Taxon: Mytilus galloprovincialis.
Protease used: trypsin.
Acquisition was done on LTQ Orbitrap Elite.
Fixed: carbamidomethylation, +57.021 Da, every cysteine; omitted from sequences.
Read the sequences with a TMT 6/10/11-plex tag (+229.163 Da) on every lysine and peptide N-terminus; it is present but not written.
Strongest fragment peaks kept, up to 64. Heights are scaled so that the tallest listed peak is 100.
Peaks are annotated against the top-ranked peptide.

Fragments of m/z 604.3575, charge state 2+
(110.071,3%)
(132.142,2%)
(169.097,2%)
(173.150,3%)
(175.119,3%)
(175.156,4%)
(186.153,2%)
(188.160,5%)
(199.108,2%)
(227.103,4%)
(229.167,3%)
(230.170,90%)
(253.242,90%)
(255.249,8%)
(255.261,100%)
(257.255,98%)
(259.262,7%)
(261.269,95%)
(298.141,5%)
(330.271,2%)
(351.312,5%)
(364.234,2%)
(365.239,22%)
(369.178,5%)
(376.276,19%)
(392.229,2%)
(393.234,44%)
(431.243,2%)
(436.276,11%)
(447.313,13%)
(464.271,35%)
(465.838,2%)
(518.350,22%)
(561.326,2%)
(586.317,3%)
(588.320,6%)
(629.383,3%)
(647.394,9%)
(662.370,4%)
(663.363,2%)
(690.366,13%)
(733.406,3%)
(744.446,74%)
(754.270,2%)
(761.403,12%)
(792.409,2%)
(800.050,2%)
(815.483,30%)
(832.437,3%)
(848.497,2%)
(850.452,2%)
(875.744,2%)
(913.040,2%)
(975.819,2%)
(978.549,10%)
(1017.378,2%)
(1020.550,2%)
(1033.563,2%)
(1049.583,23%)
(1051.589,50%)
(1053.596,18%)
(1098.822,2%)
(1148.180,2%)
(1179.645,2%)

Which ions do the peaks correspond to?
  376.276 y_1
  447.313 y_2
  518.350 y_3
  647.394 y_4
  744.446 y_5
  815.483 y_6
  393.234 b_1
  464.271 b_2
  561.326 b_3
  690.366 b_4
  761.403 b_5
  832.437 b_6
  629.383 y_4-H2O
  365.239 a_1
  436.276 a_2
  662.370 a_4
  733.406 a_5
  298.141 APE internal
  369.178 APEA internal
  230.170 whole tag

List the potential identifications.
YAPEAAK
Probability correct: 99%